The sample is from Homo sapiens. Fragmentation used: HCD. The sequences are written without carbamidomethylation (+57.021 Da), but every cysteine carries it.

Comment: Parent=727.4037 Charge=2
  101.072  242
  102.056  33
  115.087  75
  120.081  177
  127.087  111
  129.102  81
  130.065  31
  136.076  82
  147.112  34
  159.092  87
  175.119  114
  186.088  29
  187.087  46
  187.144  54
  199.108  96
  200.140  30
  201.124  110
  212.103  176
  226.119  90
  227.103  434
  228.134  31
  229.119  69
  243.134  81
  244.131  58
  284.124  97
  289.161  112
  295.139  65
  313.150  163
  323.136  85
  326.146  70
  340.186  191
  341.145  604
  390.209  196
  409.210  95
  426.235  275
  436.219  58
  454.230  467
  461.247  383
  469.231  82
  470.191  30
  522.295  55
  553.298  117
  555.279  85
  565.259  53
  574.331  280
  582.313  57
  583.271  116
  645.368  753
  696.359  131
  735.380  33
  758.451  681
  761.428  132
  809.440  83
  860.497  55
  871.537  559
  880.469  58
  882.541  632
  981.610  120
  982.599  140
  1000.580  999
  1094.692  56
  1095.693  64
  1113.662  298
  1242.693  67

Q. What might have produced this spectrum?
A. GGPEIELIAIATGGR
Estimated confidence: 99%
Other contenders: none close

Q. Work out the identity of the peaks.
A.
ion	m/z
immonium E	102.056
y1	175.119
PE-28 internal	199.108
b3	212.103
PE internal	227.103
EI internal	243.134
GPE internal	284.124
y3	289.161
a4	313.150
b4-18	323.136
PEI internal	340.186
b4	341.145
y4	390.209
a5	426.235
b5-18	436.219
b5	454.230
y5	461.247
PEIE internal	469.231
a6	555.279
b6-18	565.259
y6	574.331
PEIEL internal	582.313
b6	583.271
y7	645.368
b7	696.359
y8	758.451
b8	809.440
y9	871.537
b9	880.469
y10	1000.580
y11	1113.662

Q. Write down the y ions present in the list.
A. y1, y3, y4, y5, y6, y7, y8, y9, y10 and y11.

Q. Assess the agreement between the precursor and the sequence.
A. The error is -0.5 ppm, given a calculated m/z of 727.4041.